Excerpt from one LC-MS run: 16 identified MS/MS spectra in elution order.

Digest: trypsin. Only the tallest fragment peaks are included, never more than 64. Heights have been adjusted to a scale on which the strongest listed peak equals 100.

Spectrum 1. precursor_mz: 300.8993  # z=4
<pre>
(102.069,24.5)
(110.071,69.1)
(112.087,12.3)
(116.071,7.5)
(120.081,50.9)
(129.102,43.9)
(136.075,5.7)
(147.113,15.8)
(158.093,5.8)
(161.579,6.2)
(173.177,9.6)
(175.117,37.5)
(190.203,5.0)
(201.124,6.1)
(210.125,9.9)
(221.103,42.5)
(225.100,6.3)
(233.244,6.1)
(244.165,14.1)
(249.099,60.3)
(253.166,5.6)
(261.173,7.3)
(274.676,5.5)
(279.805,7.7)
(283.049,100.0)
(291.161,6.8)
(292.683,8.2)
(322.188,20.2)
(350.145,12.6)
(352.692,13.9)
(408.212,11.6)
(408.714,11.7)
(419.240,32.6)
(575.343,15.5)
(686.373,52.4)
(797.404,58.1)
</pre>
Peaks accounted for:
- 175.12: y1
- 322.19: y2
- 419.24: y3
- 210.13: y3++
- 575.34: y4
- 352.69: y5++
- 249.10: b4++
- 158.09: y1-NH3
- 686.37: y5-H2O
- 408.21: y6-H2O++
- 350.15: b3-H2O
- 110.07: Imm-H
- 112.09: Imm-R-NH3
- 120.08: Imm-F
- 408.71: y6-H2O++ M+1
Assignment: EHTEERPFR
Match confidence: 0.99
Chemical formula: C51H77N17O17 | Precursor error: -0.2 ppm | Backbone bonds with an ion: 5 of 8 | Residues the ladder does not order: E1-E4

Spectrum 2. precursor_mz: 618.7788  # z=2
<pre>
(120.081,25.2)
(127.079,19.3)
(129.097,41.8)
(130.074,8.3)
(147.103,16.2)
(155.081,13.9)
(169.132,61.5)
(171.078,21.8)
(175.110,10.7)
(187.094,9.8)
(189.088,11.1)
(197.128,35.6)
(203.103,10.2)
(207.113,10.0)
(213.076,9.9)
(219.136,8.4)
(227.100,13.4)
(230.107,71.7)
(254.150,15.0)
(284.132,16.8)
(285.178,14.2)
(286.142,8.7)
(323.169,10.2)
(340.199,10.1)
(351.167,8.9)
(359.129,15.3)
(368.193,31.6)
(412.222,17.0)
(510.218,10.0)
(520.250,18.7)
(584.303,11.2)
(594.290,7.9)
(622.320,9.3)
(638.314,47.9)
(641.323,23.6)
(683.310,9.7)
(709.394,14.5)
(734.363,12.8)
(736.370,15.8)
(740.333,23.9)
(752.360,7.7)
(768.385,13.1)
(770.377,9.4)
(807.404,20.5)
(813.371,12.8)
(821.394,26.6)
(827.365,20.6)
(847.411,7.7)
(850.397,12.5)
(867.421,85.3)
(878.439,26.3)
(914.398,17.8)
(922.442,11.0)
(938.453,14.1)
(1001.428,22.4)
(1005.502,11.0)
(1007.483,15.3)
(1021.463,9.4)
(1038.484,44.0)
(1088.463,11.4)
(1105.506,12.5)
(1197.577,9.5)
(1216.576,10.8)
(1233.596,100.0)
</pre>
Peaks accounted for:
- 622.32: y6
- 736.37: y7
- 807.40: y8
- 878.44: y9
- 1007.48: y10
Assignment: NDEAANTAAMTK
Match confidence: 0.90
Chemical formula: C48H81N15O21S | Precursor error: -1.8 ppm | Backbone bonds with an ion: 5 of 11 | Residues the ladder does not order: N1-D2, T7-K12
Probably mixed in: FSSSSGYGGGSSR/2 at m/z 618.27, with y6 520.25, y7 683.31, y8 740.33, y9 827.37, y10 914.40, y11 1001.43, y12 1088.46

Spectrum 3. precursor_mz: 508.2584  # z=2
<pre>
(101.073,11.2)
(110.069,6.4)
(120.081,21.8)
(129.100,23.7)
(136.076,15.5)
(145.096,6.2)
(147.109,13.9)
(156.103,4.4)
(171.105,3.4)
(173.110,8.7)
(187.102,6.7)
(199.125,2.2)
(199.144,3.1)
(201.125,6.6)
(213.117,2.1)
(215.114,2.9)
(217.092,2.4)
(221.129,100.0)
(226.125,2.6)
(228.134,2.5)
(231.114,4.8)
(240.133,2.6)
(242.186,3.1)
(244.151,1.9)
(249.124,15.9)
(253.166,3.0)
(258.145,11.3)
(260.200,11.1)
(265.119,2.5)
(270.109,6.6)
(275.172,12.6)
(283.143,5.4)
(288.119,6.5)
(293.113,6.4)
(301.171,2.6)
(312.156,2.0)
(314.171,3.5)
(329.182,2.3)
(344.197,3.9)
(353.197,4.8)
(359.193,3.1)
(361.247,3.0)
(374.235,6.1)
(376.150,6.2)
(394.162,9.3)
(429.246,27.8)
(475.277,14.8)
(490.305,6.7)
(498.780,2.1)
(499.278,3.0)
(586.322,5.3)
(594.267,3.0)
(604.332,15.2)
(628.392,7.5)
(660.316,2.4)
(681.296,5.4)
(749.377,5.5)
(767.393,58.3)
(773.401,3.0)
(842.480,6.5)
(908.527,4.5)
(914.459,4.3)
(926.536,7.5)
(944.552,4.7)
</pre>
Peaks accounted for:
- 275.17: y2
- 604.33: y5
- 767.39: y6
- 914.46: y7
- 249.12: b2
- 258.15: y2-NH3
- 586.32: y5-H2O
- 749.38: y6-H2O
- 231.11: b2-H2O
- 221.13: a2
- 201.13: int TV
- 228.13: int VQ
- 265.12: int YE-CO
- 293.11: int YE
- 329.18: int TVQ
- 376.15: int YET-H2O
- 394.16: int YET
- 120.08: Imm-F
- 136.08: Imm-Y
Assignment: TFYETVQK
Match confidence: 0.99
Chemical formula: C47H70N10O15 | Precursor error: +0.0 ppm | Backbone bonds with an ion: 4 of 7 | Residues the ladder does not order: E4-V6, Q7-K8

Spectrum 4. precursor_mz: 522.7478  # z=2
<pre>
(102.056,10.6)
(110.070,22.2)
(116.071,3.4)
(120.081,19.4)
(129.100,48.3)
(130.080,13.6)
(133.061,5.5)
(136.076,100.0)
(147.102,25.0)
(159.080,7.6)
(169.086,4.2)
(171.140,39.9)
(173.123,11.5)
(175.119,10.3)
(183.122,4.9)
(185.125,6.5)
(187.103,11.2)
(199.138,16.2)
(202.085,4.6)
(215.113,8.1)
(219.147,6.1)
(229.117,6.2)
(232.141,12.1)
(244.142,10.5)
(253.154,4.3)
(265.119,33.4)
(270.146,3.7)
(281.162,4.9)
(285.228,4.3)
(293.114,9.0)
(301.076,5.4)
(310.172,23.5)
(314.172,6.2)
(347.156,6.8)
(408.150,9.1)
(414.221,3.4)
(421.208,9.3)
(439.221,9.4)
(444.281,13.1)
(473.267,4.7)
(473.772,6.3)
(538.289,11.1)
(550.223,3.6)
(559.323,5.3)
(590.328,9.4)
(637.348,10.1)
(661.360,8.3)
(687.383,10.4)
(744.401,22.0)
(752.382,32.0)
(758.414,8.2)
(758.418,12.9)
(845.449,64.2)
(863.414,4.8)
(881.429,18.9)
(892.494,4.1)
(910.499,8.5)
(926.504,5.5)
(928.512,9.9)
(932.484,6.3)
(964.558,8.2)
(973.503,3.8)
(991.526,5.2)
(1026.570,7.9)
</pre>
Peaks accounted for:
- 310.17: y2
- 439.22: y3
- 538.29: y4
- 637.35: y5
- 752.38: y6
- 881.43: y7
- 293.11: b2
- 421.21: y3-H2O
- 863.41: y7-H2O
- 265.12: a2
- 314.17: int DVV
- 102.06: Imm-E
- 136.08: Imm-Y
Assignment: YEDVVEYK
Match confidence: 0.99
Chemical formula: C48H69N9O17 | Precursor error: -0.1 ppm | Backbone bonds with an ion: 6 of 7 | Residues the ladder does not order: Y7-K8

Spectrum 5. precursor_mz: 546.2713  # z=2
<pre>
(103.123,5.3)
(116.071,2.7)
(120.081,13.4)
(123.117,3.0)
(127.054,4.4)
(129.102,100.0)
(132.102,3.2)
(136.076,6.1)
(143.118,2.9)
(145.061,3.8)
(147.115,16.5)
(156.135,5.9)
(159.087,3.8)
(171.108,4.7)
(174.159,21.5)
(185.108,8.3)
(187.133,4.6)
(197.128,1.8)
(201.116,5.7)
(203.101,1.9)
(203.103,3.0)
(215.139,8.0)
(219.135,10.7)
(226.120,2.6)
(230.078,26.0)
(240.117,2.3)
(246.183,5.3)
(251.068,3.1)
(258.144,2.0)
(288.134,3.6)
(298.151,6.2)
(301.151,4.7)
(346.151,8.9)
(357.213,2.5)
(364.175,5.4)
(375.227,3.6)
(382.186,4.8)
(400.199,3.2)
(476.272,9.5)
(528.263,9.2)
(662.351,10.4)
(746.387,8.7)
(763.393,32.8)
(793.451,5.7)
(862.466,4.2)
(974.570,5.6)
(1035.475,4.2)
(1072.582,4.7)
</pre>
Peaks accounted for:
- 147.12: y1
- 246.18: y2
- 375.23: y3
- 476.27: y4
- 662.35: y5
- 763.39: y6
- 862.47: y7
- 230.08: b3
- 129.10: y1-H2O
- 357.21: y3-H2O
- 746.39: y6-NH3
- 145.06: a2
- 258.14: int GVT
Assignment: DGGVTWTEVK
Match confidence: 0.99
Chemical formula: C48H74N12O17 | Precursor error: -1.3 ppm | Backbone bonds with an ion: 7 of 9 | Residues the ladder does not order: D1-G3

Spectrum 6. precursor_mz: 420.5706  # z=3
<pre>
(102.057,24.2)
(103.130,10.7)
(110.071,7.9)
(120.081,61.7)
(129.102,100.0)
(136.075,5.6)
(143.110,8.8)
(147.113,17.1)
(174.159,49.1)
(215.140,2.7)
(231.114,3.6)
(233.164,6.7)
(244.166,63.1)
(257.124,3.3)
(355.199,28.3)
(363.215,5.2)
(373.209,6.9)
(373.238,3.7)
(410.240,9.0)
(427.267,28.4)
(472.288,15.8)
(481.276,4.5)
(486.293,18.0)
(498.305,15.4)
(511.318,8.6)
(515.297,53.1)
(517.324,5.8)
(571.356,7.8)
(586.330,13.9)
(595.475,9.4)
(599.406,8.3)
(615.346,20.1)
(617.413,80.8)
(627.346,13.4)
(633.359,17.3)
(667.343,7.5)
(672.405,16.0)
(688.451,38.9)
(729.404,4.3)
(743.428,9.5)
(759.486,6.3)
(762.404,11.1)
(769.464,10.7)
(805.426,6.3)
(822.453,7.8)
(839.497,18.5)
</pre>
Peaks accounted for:
- 147.11: y1
- 244.17: y2
- 373.21: y3
- 486.29: y4
- 633.36: y5
- 762.40: y6
- 427.27: b4
- 498.31: b5
- 627.35: b6
- 129.10: y1-H2O
- 355.20: y3-H2O
- 615.35: y5-H2O
- 410.24: b4-NH3
- 481.28: b5-NH3
- 257.12: int NAA
- 102.06: Imm-E
- 120.08: Imm-F
Assignment: KLNAAEFIEPK
Match confidence: 0.99
Chemical formula: C58H94N14O17 | Precursor error: -1.7 ppm | Backbone bonds with an ion: 7 of 10 | Residues the ladder does not order: K1-A4

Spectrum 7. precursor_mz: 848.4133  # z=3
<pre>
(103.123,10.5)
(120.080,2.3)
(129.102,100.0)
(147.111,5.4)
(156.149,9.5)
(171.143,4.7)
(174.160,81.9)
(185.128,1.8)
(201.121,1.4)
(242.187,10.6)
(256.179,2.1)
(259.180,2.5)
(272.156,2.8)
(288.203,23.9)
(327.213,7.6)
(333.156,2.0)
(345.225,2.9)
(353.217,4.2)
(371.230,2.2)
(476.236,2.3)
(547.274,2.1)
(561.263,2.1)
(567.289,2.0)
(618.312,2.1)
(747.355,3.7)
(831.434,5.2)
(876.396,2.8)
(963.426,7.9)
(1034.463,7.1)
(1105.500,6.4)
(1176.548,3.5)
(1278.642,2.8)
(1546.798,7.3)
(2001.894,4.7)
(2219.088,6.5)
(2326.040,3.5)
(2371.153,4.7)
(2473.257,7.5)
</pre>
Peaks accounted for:
- 147.11: y1
- 476.24: y4
- 547.27: y5
- 618.31: y6
- 747.36: y7
- 876.40: y8
- 963.43: y9
- 1034.46: y10
- 1105.50: y11
- 1176.55: y12
- 185.13: b2
- 272.16: b3
- 371.23: b4
- 129.10: y1-H2O
- 353.22: b4-H2O
- 1278.64: b17-H2O
Assignment: LASVPAGGAAAAAGSSGAAAASEEAAAEEK
Match confidence: 0.90
Chemical formula: C104H171N31O43 | Precursor error: +1.3 ppm | Backbone bonds with an ion: 13 of 29 | Residues the ladder does not order: L1-A2, P5-A18, A27-E29

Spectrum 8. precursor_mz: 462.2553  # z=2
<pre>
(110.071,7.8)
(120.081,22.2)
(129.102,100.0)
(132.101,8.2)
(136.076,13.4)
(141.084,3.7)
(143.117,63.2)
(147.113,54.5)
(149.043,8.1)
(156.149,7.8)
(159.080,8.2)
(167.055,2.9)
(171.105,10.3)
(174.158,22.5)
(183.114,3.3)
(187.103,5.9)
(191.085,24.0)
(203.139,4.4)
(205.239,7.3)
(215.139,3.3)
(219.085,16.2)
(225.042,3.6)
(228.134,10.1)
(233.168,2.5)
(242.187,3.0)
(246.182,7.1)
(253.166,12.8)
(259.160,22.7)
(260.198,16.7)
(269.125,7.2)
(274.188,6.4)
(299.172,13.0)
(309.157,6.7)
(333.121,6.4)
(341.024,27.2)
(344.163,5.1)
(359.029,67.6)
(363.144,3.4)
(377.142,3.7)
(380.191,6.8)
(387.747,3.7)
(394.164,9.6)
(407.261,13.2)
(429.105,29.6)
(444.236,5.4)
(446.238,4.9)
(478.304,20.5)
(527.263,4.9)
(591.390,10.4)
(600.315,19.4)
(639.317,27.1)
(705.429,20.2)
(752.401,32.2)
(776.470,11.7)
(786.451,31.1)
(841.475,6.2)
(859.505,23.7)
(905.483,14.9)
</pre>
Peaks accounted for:
- 147.11: y1
- 260.20: y2
- 478.30: y4
- 591.39: y5
- 705.43: y6
- 776.47: y7
- 333.12: b3
- 129.10: y1-H2O
- 242.19: y2-H2O
- 269.13: b3-CH4SO
- 600.32: b6-CH4SO
- 191.09: a2
- 299.17: int ANI
- 446.24: int NIAF
- 120.08: Imm-F
Assignment: M(+15.99)ANIAFIK
Match confidence: 0.99
Chemical formula: C42H70N10O11S | Precursor error: +1.5 ppm | Backbone bonds with an ion: 6 of 7 | Residues the ladder does not order: A5-F6

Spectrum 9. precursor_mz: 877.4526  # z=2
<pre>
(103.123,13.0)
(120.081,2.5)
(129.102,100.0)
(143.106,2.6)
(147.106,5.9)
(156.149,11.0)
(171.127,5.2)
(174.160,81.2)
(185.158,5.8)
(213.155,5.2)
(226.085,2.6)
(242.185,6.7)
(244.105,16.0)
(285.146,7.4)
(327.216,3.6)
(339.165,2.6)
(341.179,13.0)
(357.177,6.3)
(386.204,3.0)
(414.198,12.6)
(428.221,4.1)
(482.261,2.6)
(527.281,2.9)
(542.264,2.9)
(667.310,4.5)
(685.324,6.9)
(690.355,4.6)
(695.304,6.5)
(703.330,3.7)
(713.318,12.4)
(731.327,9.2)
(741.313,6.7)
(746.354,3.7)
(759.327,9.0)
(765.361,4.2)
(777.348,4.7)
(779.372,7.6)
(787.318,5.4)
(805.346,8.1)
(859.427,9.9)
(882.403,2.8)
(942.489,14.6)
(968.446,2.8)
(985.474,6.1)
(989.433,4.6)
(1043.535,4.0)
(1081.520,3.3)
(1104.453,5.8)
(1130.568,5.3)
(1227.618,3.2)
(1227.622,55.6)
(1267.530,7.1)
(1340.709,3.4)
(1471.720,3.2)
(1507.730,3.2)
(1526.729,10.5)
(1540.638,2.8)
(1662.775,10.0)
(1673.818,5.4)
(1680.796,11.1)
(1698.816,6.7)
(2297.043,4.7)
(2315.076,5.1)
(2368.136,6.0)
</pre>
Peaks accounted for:
- 942.49: y8
- 1043.54: y9
- 1130.57: y10
- 1227.62: y11
- 1340.71: y12
- 414.20: b4
- 527.28: b5
- 129.10: y1-H2O
- 242.19: y2-H2O
- 386.20: a4
Assignment: AVNELPSTPNNDELLK
Match confidence: 0.90
Chemical formula: C75H124N20O28 | Precursor error: +0.7 ppm | Backbone bonds with an ion: 5 of 15 | Residues the ladder does not order: A1-E4, P9-K16

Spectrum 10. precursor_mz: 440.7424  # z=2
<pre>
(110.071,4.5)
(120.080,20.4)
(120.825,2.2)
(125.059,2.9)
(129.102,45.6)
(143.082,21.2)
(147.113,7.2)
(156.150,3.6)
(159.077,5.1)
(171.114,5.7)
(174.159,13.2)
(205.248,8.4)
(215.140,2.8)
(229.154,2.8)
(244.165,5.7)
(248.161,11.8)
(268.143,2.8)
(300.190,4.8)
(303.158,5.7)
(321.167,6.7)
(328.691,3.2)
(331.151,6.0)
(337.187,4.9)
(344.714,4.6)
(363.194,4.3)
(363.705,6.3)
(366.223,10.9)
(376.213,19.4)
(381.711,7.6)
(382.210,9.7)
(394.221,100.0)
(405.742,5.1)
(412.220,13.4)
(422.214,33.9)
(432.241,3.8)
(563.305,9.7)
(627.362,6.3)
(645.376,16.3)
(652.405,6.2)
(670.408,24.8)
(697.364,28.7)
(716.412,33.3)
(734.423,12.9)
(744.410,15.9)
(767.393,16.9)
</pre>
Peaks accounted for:
- 147.11: y1
- 248.16: y2
- 363.19: y3
- 563.31: y5
- 767.39: y7
- 171.11: b2
- 129.10: y1-H2O
- 120.08: Imm-F
Assignment: LGFSLDTK
Match confidence: 0.90
Chemical formula: C40H65N9O13 | Precursor error: +0.1 ppm | Backbone bonds with an ion: 6 of 7 | Residues the ladder does not order: S4-L5

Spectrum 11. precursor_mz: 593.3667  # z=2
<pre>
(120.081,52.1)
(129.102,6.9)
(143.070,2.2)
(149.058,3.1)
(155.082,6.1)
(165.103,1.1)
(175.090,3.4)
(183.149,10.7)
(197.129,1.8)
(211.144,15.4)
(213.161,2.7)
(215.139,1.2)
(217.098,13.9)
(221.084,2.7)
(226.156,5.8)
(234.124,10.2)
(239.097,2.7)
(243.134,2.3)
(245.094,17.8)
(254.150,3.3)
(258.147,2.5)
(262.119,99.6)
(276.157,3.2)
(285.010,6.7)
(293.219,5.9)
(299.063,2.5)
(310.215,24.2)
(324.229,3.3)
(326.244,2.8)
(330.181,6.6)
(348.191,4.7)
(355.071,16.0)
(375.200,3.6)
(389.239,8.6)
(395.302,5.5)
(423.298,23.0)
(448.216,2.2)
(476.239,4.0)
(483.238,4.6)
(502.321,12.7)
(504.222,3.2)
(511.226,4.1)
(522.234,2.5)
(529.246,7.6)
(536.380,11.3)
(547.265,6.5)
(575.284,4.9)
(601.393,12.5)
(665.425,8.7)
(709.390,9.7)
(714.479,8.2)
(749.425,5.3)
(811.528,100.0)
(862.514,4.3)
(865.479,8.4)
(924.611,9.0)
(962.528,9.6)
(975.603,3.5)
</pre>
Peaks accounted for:
- 276.16: y2
- 389.24: y3
- 502.32: y4
- 601.39: y5
- 714.48: y6
- 811.53: y7
- 924.61: y8
- 262.12: b2
- 375.20: b3
- 129.10: y1-H2O
- 258.15: y2-H2O
- 245.09: b2-NH3
- 234.12: a2
- 183.15: int IP-CO
- 211.14: int IP
- 213.16: int IV
- 215.14: int LE-CO
- 243.13: int LE
- 310.22: int PIV
- 324.23: int IPI
- 326.24: int IVL
- 423.30: int IPIV
- 536.38: int PIVLL
- 665.43: int PIVLLE
- 120.08: Imm-F
Assignment: FNIPIVLLEK
Match confidence: 0.99
Chemical formula: C58H96N12O14 | Precursor error: +1.6 ppm | Backbone bonds with an ion: 7 of 9 | Residues the ladder does not order: F1-N2, E9-K10

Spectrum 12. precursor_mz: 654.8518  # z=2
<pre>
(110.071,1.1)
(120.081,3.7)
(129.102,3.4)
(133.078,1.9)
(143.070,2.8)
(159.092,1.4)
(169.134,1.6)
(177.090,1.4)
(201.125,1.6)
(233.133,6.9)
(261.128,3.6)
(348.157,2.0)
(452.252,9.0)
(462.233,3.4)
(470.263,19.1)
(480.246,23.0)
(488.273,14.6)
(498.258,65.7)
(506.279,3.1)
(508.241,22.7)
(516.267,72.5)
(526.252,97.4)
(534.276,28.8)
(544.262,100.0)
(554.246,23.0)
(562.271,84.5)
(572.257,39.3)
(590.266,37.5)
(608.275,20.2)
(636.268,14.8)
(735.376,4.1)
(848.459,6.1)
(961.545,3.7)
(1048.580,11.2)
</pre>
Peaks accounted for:
- 735.38: y6
- 848.46: y7
- 961.55: y8
- 1048.58: y9
- 261.13: b2
- 348.16: b3
- 233.13: a2
- 120.08: Imm-F
Assignment: M(+15.99)LSILDNIFAR
Match confidence: 0.90
Chemical formula: C58H97N15O17S | Precursor error: -1.3 ppm | Backbone bonds with an ion: 4 of 10 | Residues the ladder does not order: M1-L2, D6-R11

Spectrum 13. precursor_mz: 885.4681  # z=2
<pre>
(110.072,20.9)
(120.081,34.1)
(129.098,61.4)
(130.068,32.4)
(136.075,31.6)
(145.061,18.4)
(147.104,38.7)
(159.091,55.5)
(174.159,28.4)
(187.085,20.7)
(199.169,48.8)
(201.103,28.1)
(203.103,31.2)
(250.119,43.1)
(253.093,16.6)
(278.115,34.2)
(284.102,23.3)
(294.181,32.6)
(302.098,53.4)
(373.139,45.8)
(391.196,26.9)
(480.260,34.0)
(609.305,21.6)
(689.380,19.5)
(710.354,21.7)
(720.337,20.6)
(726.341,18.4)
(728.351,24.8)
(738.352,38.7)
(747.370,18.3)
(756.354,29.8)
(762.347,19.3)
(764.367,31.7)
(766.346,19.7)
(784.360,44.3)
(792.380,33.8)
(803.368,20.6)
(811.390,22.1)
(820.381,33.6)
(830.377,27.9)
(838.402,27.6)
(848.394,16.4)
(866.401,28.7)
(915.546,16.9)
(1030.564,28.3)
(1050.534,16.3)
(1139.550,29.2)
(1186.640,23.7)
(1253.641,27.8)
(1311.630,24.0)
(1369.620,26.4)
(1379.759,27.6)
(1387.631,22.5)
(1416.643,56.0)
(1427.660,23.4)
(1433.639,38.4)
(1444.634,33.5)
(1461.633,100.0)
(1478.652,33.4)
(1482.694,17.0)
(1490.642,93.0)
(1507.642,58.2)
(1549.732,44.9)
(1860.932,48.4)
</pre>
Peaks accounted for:
- 689.38: y6
- 915.55: y8
- 1030.56: y9
- 1379.76: y12
- 278.12: b2
- 391.20: b3
- 250.12: a2
- 136.08: Imm-Y
Assignment: NYLSYVDLITNEVVK
Match confidence: 0.90
Chemical formula: C81H128N18O26 | Precursor error: -1.7 ppm | Backbone bonds with an ion: 5 of 14 | Residues the ladder does not order: N1-Y2, S4-V6, T10-K15

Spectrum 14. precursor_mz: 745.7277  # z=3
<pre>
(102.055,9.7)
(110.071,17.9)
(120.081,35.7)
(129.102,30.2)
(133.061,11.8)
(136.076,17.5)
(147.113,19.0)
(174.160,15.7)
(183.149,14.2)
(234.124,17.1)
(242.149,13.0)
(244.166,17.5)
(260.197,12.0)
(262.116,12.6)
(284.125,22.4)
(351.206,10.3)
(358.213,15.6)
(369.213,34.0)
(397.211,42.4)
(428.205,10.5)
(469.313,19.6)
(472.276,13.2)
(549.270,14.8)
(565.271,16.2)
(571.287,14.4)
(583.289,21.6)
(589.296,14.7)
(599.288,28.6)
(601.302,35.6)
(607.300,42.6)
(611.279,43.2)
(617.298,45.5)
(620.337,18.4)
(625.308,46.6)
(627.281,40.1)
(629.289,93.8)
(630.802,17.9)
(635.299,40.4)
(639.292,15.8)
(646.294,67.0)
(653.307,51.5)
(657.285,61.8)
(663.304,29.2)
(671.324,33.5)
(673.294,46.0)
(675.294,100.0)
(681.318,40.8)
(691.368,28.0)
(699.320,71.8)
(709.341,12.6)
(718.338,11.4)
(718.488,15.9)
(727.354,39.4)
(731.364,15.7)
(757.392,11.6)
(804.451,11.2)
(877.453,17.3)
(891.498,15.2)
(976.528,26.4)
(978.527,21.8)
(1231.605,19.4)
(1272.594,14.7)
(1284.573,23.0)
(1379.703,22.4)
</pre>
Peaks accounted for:
- 147.11: y1
- 244.17: y2
- 358.21: y3
- 620.34: y5
- 691.37: y6
- 804.45: y7
- 891.50: y8
- 978.53: y9
- 976.53: y19++
- 284.13: b3
- 397.21: b4
- 129.10: y1-H2O
- 102.06: a1
- 369.21: a4
- 120.08: Imm-F
- 136.08: Imm-Y
Assignment: (+42.01)-SGPIIGIAFGNTSSSIAYVNPK
Match confidence: 0.90
Chemical formula: C101H159N25O32 | Precursor error: +1.3 ppm | Backbone bonds with an ion: 10 of 21 | Residues the ladder does not order: S1-P3, I5-S13, Y18-V19

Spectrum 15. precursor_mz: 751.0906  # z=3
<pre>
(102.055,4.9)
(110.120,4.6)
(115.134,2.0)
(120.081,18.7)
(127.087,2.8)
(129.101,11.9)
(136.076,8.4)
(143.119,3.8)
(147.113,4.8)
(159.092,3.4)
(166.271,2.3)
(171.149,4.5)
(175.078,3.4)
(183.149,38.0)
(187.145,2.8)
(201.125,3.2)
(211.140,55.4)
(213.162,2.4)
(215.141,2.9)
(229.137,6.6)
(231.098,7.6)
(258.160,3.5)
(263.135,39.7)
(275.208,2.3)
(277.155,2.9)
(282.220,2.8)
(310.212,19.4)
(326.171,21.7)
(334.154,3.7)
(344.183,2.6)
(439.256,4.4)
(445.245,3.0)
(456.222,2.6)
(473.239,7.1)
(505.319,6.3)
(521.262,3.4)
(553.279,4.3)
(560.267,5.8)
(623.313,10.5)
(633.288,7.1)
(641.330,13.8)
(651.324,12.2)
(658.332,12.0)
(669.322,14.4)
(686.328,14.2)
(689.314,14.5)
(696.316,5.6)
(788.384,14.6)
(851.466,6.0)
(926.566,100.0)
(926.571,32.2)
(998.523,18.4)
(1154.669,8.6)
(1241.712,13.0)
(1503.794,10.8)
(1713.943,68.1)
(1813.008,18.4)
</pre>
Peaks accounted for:
- 147.11: y1
- 275.21: y2
- 926.57: y8
- 1154.67: y10
- 1241.71: y11
- 1503.79: y13
- 1713.94: y15
- 1813.01: y16
- 326.17: b3
- 439.26: b4
- 129.10: y1-H2O
- 102.06: a1
- 201.13: a2
- 310.21: int VPI
- 473.24: int PIDF
- 560.27: int PIDFS
- 689.31: int PIDFSE
- 120.08: Imm-F
Assignment: (+42.01)-SVPIVPIDFSEVPALEQLKK
Match confidence: 0.90
Chemical formula: C105H171N23O31 | Precursor error: -0.5 ppm | Backbone bonds with an ion: 9 of 19 | Residues the ladder does not order: S1-P3, P6-I7, D8-F9, E11-V12, P13-L18

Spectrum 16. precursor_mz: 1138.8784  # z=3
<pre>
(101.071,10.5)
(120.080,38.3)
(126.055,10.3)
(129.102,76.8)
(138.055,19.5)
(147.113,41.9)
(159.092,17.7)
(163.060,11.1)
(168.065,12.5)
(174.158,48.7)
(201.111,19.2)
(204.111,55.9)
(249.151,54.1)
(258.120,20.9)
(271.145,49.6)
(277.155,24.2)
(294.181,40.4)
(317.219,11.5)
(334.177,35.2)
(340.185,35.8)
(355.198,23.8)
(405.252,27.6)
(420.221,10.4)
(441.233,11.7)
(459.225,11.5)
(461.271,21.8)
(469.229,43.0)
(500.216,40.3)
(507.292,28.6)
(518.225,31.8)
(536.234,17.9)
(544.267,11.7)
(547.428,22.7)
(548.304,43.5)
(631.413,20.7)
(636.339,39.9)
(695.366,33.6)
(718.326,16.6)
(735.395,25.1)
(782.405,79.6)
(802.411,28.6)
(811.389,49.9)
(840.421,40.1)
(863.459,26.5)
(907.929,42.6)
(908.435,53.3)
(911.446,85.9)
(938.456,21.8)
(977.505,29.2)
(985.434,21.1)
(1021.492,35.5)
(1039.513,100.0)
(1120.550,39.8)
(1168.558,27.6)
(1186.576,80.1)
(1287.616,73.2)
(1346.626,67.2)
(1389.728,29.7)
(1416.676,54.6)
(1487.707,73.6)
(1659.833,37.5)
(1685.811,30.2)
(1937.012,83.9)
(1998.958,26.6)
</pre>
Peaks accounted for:
- 147.11: y1
- 317.22: y3
- 461.27: y5
- 548.30: y6
- 695.37: y7
- 782.41: y8
- 911.45: y9
- 1039.51: y10
- 1186.58: y11
- 1287.62: y12
- 1416.68: y13
- 1487.71: y14
- 536.23: b5
- 1346.63: b12
- 1685.81: b15
- 907.93: b16++
- 1998.96: b18
- 129.10: y1-H2O
- 1021.49: y10-H2O
- 1168.56: y11-H2O
- 518.23: b5-H2O
- 340.19: int PLE
- 355.20: int PEK
- 441.23: int ETPL
- 469.23: int PLEE
- 101.07: Imm-Q
- 120.08: Imm-F
- 908.44: b16++ M+1
Assignment: EFGTTPEKPEETPLEELAETFQESFSGSLGK
Match confidence: 0.99
Chemical formula: C151H228N34O56 | Precursor error: +2.8 ppm | Backbone bonds with an ion: 16 of 30 | Residues the ladder does not order: E1-T5, P6-T12, P13-E15, G27-S28, L29-G30